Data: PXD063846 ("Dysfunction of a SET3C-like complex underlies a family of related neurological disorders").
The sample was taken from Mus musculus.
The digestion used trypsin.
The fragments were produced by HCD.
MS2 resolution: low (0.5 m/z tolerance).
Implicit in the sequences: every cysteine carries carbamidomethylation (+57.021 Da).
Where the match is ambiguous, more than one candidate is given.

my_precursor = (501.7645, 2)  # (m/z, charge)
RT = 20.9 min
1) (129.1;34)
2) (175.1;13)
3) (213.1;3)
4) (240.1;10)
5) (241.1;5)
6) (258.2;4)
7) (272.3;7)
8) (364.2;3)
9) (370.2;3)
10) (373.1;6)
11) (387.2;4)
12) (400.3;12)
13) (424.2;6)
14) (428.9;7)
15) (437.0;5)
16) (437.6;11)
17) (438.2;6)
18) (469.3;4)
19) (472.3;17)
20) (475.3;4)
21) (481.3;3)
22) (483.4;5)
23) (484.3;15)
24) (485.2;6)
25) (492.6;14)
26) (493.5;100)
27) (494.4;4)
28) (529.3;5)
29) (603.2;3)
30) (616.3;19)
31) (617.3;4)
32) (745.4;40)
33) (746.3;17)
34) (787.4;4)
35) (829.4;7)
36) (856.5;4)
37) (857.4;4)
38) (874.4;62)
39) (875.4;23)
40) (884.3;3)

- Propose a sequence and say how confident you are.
  KEESEKPR
Certainty: 0.99

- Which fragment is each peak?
  y1 (175.1) | y2 (272.3) | y3 (400.3) | y4 (529.3) | y5 (616.3) | y6 (745.4) | y6^2 (373.1) | y7 (874.4) | y7^2 (437.6) | b2 (258.2) | b3 (387.2) | b5 (603.2) | y7-H2O (856.5) | b2-H2O (240.1) | b3-NH3 (370.2) | parent-H2O^2 (492.6) | y5+i (617.3) | y6+i (746.3) | y7+i (875.4)

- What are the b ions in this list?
  b2, b3 and b5.